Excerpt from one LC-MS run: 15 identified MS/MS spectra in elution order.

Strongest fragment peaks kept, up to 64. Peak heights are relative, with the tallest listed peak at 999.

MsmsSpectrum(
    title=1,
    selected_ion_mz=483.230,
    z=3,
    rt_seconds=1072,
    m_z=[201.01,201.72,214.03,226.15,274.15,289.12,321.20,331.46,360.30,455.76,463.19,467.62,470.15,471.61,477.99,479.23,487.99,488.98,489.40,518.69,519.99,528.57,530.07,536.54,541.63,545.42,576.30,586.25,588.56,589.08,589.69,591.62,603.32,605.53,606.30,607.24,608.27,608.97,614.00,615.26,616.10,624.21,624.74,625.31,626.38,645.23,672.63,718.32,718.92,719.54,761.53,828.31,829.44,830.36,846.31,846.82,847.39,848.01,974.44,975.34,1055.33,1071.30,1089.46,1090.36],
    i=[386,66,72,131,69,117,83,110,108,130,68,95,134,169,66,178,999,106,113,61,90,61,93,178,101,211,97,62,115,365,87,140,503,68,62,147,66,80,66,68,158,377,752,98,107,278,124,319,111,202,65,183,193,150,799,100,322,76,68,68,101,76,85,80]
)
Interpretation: SIASDKQDDQANR
P(correct): 0.99
Calculated monoisotopic mass: 1446.6699 Da
Bond coverage: 8 of 12
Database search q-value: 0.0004
Peak annotations: y2 289.12, y5 603.32, y6 718.32, y7 846.31, y8 974.44, y9 1089.46, y9²⁺ 545.42, y10²⁺ 589.08, y11²⁺ 624.74, b2 201.01, y4-H2O 470.15, y5-NH3 586.25, y11-H2O²⁺ 615.26, b9-H2O²⁺ 471.61, y8²⁺ or y4 487.99, y7-H2O or b8-NH3 828.31

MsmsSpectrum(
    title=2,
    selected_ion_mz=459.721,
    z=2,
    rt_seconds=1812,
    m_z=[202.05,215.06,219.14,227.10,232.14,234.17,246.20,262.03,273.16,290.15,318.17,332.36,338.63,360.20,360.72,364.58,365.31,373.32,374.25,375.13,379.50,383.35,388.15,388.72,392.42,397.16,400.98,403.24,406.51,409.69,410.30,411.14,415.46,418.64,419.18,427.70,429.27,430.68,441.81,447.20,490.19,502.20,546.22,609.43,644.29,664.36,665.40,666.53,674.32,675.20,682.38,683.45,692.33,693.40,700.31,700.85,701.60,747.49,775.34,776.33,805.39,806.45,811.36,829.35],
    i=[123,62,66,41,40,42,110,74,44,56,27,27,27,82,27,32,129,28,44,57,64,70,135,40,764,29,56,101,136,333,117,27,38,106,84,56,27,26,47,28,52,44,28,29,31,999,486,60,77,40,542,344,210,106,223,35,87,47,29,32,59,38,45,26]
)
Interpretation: MNNGVIAEA
P(correct): 0.98
Calculated monoisotopic mass: 917.4277 Da
Bond coverage: 6 of 8
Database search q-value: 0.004
Peak annotations: y2 219.14, y3 290.15, y4 403.24, b2 246.20, b3 360.20, b7 700.31, b8 829.35, b7-H2O 682.38, b8-H2O 811.36

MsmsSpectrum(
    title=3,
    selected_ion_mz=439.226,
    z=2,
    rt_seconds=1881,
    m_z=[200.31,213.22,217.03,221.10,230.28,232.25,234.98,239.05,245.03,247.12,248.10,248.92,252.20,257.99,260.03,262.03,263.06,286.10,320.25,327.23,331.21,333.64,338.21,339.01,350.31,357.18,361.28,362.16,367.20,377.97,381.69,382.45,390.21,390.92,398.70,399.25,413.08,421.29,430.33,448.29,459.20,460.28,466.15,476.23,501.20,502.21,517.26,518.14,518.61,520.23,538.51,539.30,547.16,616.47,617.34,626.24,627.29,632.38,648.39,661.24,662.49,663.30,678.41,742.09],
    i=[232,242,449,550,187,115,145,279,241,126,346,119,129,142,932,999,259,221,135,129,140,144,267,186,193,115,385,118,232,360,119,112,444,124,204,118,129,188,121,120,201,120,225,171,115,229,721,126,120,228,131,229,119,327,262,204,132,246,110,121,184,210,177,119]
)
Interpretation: NM(+15.99)VDAAKL
P(correct): 0.99
Calculated monoisotopic mass: 876.4375 Da
Bond coverage: 5 of 7
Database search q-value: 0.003
Peak annotations: y2 260.03, y3 331.21, y5 517.26, y6 616.47, b2 262.03, b3 361.28, b4 476.23, b5 547.16, b2-NH3 245.03, parent-H2O²⁺ 430.33, b3 13C 362.16, y5 13C 518.14

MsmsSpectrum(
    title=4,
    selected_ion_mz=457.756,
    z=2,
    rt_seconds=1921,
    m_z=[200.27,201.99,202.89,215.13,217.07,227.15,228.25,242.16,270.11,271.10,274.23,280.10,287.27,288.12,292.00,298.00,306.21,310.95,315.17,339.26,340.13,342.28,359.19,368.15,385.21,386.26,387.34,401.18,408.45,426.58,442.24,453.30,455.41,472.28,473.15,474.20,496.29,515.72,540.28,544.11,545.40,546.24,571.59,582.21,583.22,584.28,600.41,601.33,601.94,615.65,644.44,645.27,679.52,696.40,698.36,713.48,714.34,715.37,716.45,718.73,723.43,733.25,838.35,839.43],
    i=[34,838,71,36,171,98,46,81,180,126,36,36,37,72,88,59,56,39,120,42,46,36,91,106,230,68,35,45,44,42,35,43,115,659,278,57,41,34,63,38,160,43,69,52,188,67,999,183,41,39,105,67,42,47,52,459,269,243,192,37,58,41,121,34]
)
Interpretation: SNIQSPIR
P(correct): 0.99
Calculated monoisotopic mass: 913.4981 Da
Bond coverage: 5 of 7
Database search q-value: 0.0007
Peak annotations: y2 288.12, y3 385.21, y4 472.28, y5 600.41, y6 713.48, b2 201.99, b3 315.17, y2-H2O 270.11, y3-NH3 368.15, y5-NH3 583.22, y6-NH3 696.40, b3-NH3 298.00, b7-NH3 723.43, a3 287.27, y3 13C 386.26, y4 13C 473.15, y5-NH3 13C 584.28, y5 13C 601.33, y6 13C 714.34

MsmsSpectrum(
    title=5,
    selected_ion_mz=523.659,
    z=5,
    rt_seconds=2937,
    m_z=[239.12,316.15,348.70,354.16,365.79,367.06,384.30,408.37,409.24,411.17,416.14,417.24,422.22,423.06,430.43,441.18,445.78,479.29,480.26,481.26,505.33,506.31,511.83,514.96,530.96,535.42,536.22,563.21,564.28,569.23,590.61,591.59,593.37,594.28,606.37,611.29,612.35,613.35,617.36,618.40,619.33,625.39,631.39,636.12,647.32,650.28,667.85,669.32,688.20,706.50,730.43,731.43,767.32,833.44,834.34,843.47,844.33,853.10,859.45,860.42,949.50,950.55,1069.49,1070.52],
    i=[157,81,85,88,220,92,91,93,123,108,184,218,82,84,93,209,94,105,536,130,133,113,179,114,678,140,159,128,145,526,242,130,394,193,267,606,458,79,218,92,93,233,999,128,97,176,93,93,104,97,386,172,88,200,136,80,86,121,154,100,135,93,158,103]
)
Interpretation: THDSIGLGEDGPTHQPIEHIASFR
P(correct): 0.99
Calculated monoisotopic mass: 2613.2572 Da
Bond coverage: 14 of 23
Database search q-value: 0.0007
Peak annotations: y3 409.24, y4 480.26, y5 593.37, y6 730.43, y6²⁺ 365.79, y7 859.45, y7²⁺ 430.43, y9 1069.49, y9²⁺ 535.42, y11²⁺ 667.85, y14³⁺ 530.96, y15²⁺ 853.10, y15³⁺ 569.23, y17³⁺ 631.39, b2 239.12, b3 354.16, b4 441.18, b6 611.29, b5-H2O 536.22, y4 13C 481.26, y5 13C 594.28, y6 13C 731.43, y7 13C 860.42, y9 13C 1070.52

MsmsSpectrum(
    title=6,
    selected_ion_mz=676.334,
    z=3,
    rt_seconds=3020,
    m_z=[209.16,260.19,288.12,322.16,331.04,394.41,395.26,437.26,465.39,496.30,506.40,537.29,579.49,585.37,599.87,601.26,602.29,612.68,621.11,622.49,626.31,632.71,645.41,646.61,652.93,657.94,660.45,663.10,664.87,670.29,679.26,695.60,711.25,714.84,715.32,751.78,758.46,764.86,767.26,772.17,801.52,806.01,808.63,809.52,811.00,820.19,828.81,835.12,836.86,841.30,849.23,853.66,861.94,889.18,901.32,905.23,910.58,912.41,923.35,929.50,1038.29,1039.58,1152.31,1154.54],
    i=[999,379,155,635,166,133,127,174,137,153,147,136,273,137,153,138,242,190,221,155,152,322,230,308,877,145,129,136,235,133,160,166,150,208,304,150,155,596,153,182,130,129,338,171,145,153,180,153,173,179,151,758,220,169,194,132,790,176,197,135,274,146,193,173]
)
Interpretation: AHLYDKFNDDYGSQILK
P(correct): 0.99
Calculated monoisotopic mass: 2025.9796 Da
Bond coverage: 9 of 16
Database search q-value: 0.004
Peak annotations: y2 260.19, y6 645.41, y7 808.63, y8 923.35, y12²⁺ 714.84, y13²⁺ 772.17, y14²⁺ 853.66, y16³⁺ 652.93, b2 209.16, b3 322.16, b6-NH3 or b12-H2O²⁺ 711.25, y7 13C 809.52

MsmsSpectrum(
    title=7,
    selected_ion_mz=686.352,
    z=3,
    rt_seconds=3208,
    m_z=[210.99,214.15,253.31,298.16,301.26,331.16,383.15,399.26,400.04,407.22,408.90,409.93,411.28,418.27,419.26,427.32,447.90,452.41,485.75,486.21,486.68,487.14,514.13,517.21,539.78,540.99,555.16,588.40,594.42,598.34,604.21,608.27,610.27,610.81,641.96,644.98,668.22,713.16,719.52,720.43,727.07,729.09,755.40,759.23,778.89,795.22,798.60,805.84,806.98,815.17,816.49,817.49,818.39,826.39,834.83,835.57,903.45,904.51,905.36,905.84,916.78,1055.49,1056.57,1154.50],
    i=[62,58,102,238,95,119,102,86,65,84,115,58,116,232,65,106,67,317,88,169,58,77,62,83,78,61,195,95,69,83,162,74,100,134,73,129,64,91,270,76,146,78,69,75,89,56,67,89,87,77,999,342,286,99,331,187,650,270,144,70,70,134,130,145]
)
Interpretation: ALILQESADNVSPDSVSPSK
P(correct): 0.99
Calculated monoisotopic mass: 2056.0324 Da
Bond coverage: 11 of 19
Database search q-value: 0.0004
Peak annotations: y3 331.16, y4 418.27, y5 517.21, y6 604.21, y8 816.49, y8²⁺ 408.90, y9 903.45, y9²⁺ 452.41, b3 298.16, b4 411.28, b7 755.40, b8 826.39, b10 1055.49, b11 1154.50, y4 13C 419.26, y8 13C 817.49, y9 13C 904.51

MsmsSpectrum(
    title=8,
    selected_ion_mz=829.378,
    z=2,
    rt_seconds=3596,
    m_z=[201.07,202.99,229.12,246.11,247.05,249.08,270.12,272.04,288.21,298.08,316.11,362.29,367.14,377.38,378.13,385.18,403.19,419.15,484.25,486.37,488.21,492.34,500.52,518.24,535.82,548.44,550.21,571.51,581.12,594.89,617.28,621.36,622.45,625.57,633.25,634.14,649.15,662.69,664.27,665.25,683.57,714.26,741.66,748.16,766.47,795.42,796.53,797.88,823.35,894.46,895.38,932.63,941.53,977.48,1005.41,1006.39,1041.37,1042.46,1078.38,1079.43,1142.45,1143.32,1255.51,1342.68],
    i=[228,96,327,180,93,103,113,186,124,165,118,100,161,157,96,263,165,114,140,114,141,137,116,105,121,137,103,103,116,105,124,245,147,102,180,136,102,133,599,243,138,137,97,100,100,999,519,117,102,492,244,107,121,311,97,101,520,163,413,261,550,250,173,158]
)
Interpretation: IDSSLTM(+15.99)VMGDDMVK
P(correct): 0.99
Calculated monoisotopic mass: 1656.7409 Da
Bond coverage: 11 of 14
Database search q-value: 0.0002
Peak annotations: y2 246.11, y3 377.38, y4 492.34, y6 664.27, y7 795.42, y8 894.46, y9 1041.37, y10 1142.45, y11 1255.51, y12 1342.68, b2 229.12, b3 316.11, b4 403.19, b6 617.28, b3-H2O 298.08, b4-H2O 385.18, a2 201.07, a3 288.21, a5 488.21, y6 13C 665.25, y7 13C 796.53, y8 13C 895.38, y9 13C 1042.46, y10 13C 1143.32

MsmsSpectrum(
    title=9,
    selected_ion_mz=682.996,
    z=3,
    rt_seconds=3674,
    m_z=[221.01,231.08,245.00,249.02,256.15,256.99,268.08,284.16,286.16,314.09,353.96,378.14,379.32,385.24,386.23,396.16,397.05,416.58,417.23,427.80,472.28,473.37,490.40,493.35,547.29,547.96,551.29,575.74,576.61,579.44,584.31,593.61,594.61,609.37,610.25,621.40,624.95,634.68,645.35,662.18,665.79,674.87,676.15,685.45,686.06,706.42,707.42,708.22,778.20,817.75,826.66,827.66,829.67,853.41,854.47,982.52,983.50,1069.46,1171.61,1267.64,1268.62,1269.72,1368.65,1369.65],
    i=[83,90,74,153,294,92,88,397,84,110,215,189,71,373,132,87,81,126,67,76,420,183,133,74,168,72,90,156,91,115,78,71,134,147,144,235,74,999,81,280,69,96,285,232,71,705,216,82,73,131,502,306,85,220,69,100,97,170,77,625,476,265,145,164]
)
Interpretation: FTM(+15.99)PWTPTSEFPHPLSR
P(correct): 0.99
Calculated monoisotopic mass: 2045.9669 Da
Bond coverage: 11 of 16
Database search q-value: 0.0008
Peak annotations: y4 472.28, y5 609.37, y6 706.42, y6²⁺ 353.96, y7 853.41, y8 982.52, y9 1069.46, y11 1267.64, y11²⁺ 634.68, y12 1368.65, y13²⁺ 778.20, y14²⁺ 826.66, y14³⁺ 551.29, b2 249.02, b3 396.16, b4 493.35, y2-NH3 245.00, b2-H2O 231.08, b3-H2O 378.14, a2 221.01, y4 13C 473.37, y6 13C 707.42, y7 13C 854.47, y11 13C 1268.62

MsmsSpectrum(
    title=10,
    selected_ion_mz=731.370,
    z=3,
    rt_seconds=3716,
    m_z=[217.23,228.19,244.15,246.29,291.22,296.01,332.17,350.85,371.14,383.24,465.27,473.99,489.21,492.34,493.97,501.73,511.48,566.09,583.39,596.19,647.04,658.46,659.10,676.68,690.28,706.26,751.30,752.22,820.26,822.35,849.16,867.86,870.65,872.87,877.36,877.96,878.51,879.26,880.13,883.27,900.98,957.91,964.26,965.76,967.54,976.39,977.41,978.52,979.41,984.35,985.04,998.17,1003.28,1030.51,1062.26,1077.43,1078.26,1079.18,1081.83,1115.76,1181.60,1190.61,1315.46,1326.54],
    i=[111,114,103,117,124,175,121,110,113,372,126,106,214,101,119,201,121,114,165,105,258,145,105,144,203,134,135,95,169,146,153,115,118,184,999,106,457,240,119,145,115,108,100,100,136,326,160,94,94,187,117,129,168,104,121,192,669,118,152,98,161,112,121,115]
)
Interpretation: SEKFPGIDQITVGENFSPAR
P(correct): 0.90
Calculated monoisotopic mass: 2191.0909 Da
Bond coverage: 7 of 19
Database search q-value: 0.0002
Peak annotations: y7 820.26, y8 877.36, y9 976.39, y10 1077.43, y11 1190.61, y11²⁺ 596.19, b4 492.34, b9²⁺ 501.73, b12 1315.46, b12²⁺ 658.46, b14²⁺ 751.30, b9-H2O 984.35, b16-H2O²⁺ 872.87, y9 13C 977.41

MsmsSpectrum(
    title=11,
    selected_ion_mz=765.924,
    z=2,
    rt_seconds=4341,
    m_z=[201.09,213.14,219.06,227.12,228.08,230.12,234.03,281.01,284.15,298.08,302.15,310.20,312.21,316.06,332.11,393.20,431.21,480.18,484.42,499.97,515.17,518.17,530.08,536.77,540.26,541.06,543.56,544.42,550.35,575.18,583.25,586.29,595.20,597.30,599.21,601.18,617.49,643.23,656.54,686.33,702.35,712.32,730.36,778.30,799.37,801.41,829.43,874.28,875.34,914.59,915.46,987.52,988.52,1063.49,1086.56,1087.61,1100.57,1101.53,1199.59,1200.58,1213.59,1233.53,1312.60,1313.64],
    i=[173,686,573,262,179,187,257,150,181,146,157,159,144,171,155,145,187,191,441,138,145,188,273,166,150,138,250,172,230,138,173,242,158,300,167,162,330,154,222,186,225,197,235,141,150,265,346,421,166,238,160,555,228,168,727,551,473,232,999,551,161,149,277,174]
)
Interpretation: IVWDSEVKEIILS
P(correct): 0.99
Calculated monoisotopic mass: 1529.8341 Da
Bond coverage: 7 of 12
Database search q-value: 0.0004
Peak annotations: y2 219.06, y3 332.11, y6 702.35, y7 801.41, b2 213.14, b5 601.18, b6 730.36, b7 829.43, b9 1086.56, b10 1199.59, b11 1312.60, y2-H2O 201.09, b5-H2O 583.25, b6-H2O 712.32, b9 13C 1087.61, b10 13C 1200.58, b11 13C 1313.64

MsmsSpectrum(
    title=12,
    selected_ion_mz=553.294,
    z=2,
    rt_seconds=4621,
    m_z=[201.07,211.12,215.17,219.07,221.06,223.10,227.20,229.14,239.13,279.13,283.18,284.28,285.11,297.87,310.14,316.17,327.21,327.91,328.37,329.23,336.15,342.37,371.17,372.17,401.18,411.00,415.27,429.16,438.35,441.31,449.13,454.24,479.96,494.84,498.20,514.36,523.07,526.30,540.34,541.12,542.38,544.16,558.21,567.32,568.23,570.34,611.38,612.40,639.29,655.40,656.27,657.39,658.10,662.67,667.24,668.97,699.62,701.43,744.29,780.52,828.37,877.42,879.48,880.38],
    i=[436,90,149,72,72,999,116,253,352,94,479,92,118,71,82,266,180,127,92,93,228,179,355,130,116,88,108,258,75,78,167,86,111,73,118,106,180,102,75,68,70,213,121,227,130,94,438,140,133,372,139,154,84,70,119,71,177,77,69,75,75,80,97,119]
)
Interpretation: EVLSDILLGM(+15.99)
P(correct): 0.99
Calculated monoisotopic mass: 1104.5737 Da
Bond coverage: 6 of 9
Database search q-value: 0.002
Peak annotations: y2 223.10, y3 336.15, y4 449.13, y8 877.42, b2 229.14, b3 342.37, b4 429.16, b6 657.39, b2-H2O 211.12, b5-H2O 526.30, b6-H2O 639.29, a2 201.07, a4 401.18

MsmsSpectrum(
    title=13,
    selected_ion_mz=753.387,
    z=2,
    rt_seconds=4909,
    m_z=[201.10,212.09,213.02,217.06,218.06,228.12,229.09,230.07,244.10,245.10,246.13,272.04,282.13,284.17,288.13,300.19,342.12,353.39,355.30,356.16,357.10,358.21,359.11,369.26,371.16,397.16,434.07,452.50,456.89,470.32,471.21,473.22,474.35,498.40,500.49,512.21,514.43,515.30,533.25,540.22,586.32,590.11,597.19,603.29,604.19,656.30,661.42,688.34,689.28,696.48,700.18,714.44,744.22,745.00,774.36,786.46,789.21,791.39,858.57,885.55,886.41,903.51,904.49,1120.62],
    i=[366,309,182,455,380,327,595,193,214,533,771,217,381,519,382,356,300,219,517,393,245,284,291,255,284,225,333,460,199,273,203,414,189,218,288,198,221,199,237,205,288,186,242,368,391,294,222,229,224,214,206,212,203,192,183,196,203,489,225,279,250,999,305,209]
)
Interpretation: LSVAVDM(+15.99)GNPFLNL
P(correct): 0.99
Calculated monoisotopic mass: 1504.7596 Da
Bond coverage: 8 of 13
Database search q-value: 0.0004
Peak annotations: y2 246.13, y3 359.11, y5 603.29, y7 774.36, b2 201.10, b3 300.19, b4 371.16, b5 470.32, b9 903.51, y2-H2O 228.12, y5-NH3 586.32, b3-H2O 282.13, b9 13C 904.49

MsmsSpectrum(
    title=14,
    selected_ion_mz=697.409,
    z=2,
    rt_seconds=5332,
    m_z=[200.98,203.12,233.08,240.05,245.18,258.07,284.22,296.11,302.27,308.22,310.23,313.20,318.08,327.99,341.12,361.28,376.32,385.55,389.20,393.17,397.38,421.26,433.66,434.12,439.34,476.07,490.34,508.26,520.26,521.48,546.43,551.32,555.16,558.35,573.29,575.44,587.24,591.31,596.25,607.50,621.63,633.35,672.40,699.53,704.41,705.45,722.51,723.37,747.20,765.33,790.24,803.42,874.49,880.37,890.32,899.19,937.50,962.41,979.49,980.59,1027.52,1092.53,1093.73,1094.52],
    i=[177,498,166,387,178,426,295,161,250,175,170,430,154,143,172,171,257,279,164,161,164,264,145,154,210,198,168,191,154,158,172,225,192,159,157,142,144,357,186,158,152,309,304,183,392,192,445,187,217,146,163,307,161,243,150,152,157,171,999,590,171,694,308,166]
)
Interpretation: VTGMPVSPPLIVAL
P(correct): 0.98
Calculated monoisotopic mass: 1392.8051 Da
Bond coverage: 7 of 13
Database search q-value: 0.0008
Peak annotations: y2 203.12, y3 302.27, y7 722.51, b2 200.98, b3 258.07, b4 389.20, b7 672.40, b10 979.49, b11 1092.53, y3-H2O 284.22, y6-H2O 607.50, b3-H2O 240.05, a4 361.28, y7 13C 723.37, b10 13C 980.59

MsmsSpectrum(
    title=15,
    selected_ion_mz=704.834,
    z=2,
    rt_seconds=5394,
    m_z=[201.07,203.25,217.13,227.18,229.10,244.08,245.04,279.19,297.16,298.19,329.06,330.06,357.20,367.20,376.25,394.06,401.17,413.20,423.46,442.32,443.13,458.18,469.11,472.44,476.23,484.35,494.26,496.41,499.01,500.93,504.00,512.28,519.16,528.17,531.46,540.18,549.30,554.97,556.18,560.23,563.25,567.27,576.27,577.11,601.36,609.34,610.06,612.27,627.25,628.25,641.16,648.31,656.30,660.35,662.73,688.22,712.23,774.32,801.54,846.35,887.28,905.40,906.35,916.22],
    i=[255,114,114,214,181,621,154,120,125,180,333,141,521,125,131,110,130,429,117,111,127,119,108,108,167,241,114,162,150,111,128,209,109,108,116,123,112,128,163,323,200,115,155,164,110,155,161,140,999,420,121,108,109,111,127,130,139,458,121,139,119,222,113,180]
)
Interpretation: DAGIFPEADVDLF
P(correct): 0.99
Calculated monoisotopic mass: 1407.6558 Da
Bond coverage: 7 of 12
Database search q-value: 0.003
Peak annotations: y2 279.19, y3 394.06, y8 905.40, b3 244.08, b4 357.20, b6 601.36, b8 801.54, b7-H2O 712.23, y8 13C 906.35

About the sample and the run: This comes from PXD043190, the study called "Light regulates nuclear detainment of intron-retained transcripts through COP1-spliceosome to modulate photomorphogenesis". The sample under study is from Arabidopsis thaliana. The study asks how light and the E3 ligase COP1 control intron retention and nuclear detainment of intron-retained transcripts through the spliceosome during Arabidopsis seedling photomorphogenesis. For this proteomics part, tagged dominant cop1-6 suppressor proteins (DCS1–DCS6) were immunoprecipitated from overexpression lines, and co-purified proteins were identified to define the DCS interactomes and their links to the spliceosome. Peptides were generated by digestion with trypsin. Which instrument and fragmentation? Orbitrap Fusion and HCD. The fragment scans are low resolution (about ±0.5 m/z).